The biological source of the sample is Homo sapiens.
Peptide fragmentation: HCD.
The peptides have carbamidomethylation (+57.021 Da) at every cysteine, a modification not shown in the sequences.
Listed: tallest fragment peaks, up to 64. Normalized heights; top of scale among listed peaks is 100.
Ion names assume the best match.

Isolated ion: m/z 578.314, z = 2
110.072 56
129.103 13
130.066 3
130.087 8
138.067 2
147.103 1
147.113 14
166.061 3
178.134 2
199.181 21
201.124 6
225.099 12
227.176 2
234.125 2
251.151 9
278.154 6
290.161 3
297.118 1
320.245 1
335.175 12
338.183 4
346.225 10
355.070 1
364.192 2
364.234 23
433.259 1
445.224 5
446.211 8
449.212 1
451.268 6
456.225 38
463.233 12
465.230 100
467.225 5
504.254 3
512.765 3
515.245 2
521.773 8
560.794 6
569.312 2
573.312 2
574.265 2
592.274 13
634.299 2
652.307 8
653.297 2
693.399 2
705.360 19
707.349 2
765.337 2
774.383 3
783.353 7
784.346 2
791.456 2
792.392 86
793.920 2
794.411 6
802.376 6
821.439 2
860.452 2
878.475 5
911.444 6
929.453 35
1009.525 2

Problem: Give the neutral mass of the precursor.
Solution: Applying (m/z − 1.00728) × 2 yields 1154.613 Da.

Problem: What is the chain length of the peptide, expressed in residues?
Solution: Residue count: 10.

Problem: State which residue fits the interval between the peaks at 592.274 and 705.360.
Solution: The match is leucine or isoleucine (L/I): gap 113.086, residue mass 113.084.

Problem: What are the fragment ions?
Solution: y1 +K = 147.113 | y2 +M = 278.154 | y3 +G = 335.175 | y4 +Q = 463.233 | y5 +E = 592.274 | y6 +L = 705.360 | y7 +S = 792.392 | y8 +H = 929.453 | y8^2 = 465.230 | y9^2 +L = 521.773 | b2 +LL = 227.176 | b3 +H = 364.234 | b4 +S = 451.268 | b6 +LE = 693.399 | b8 +QG = 878.475 | y1-18 = 129.103 | y1-17 = 130.087 | y4-18 = 445.224 | y4-17 = 446.211 | y5-18 = 574.265 | y7-18 = 774.383 | y8-18 = 911.444 | y8-18^2 = 456.225 | y9-18^2 = 512.765 | b3-18 = 346.225 | b4-18 = 433.259 | a2 = 199.181 | parent-18^2 = 569.312 | SL internal = 201.124 | HS internal = 225.099 | LH internal = 251.151 | LHS internal = 338.183 | HSLE internal = 467.225 | imm(H) = 110.072

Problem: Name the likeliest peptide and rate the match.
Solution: LLHSLEQGMK
Assignment confidence: 99%